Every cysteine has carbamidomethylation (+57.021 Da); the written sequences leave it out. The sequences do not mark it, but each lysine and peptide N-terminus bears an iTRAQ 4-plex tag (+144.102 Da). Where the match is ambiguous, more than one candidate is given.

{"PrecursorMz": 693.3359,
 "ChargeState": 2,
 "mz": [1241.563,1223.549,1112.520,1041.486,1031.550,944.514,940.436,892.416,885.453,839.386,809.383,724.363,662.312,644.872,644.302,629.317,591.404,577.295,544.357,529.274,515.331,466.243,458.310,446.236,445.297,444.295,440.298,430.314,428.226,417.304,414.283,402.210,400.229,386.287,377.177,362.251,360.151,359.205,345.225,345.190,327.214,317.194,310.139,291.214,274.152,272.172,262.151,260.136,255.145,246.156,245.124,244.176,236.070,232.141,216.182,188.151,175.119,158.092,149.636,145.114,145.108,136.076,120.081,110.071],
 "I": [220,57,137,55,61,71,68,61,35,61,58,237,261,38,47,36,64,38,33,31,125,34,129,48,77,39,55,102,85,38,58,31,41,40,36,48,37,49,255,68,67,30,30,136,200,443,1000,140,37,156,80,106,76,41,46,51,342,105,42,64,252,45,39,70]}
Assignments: 175.12 -> y1 +R, 262.15 -> y2 +S, 377.18 -> y3 +D, 577.30 -> y5 +TV, 724.36 -> y6 +F, 839.39 -> y7 +D, 940.44 -> y8 +T, 1041.49 -> y9 +T, 1112.52 -> y10 +A, 274.15 -> b1 +E, 345.19 -> b2 +A, 446.24 -> b3 +T, 662.31 -> b5 +TD, 809.38 -> b6 +F, 158.09 -> y1-NH3, 245.12 -> y2-NH3, 360.15 -> y3-NH3, 428.23 -> b3-H2O, 529.27 -> b4-H2O, 644.30 -> b5-H2O, 892.42 -> b7-H2O, 246.16 -> a1, 317.19 -> a2, 120.08 -> immonium F, 145.11 -> cleaved tag
Likeliest peptide: EATTDFTVDSR, probability 99%
Modified residues: only the fixed ones
Calculated mass: 1384.6592 Da
Mass error: -1.4 ppm
Intensity explained: 53%
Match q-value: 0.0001
From protein: Filamin-B (Flnb, Q80X90)
Protein positions: 1246-1256
Protein's organism: Mus musculus
Measured neutral mass: 1384.657 Da
Order not shown by the fragments: T7-V8

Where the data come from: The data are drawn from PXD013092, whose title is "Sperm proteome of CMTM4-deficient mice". Organism of origin: Mus musculus. Conditions of this sample: material: sperm; itraq mix: Cmtm4 knockout and wild type. Protein digestion was performed with trypsin. Which instrument? Q Exactive.